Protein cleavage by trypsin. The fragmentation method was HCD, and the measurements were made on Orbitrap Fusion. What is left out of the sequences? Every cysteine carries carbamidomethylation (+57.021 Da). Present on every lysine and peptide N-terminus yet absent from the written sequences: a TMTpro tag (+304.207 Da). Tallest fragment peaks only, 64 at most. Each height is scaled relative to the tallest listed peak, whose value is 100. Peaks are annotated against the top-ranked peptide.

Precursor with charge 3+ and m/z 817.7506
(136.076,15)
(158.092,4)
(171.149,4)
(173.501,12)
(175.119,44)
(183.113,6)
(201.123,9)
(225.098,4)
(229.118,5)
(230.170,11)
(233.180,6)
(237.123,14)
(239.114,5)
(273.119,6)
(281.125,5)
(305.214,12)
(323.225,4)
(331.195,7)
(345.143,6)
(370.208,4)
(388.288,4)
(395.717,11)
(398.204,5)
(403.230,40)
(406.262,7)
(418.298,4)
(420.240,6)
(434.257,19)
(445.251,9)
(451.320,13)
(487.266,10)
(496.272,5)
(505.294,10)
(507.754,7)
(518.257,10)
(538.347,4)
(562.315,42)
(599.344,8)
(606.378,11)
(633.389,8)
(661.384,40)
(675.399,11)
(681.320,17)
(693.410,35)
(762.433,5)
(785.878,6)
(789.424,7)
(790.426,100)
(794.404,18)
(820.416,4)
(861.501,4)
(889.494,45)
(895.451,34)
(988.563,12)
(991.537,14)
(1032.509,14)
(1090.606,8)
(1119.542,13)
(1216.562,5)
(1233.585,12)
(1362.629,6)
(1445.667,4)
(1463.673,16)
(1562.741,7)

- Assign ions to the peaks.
  136.076 is Y immonium | 158.092 is y1-NH3 | 175.119 is y1 | 183.113 is internal-VT-H2O | 201.123 is internal-VT | 225.098 is internal-SH | 229.118 is internal-VE | 239.114 is internal-HT | 273.119 is y2-NH3 | 305.214 is whole tag | 345.143 is internal-TEN | 403.230 is y3 | 406.262 is a1 | 434.257 is b1 | 505.294 is b2 | 507.754 is y8-H2O++ | 518.257 is y4 | 562.315 is b3 | 633.389 is a4 | 661.384 is b4 | 681.320 is y5 | 762.433 is a5 | 790.426 is b5 | 794.404 is y6 | 820.416 is b13-H2O++ | 861.501 is a6 | 889.494 is b6 | 895.451 is y7 | 988.563 is b7 | 1032.509 is y8 | 1119.542 is y9 | 1216.562 is y10-NH3 | 1233.585 is y10 | 1362.629 is y11 | 1445.667 is y12-H2O | 1463.673 is y12 | 1562.741 is y13

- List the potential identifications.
  EAGVEVVTENSHTLYDLDR (prob. 99%)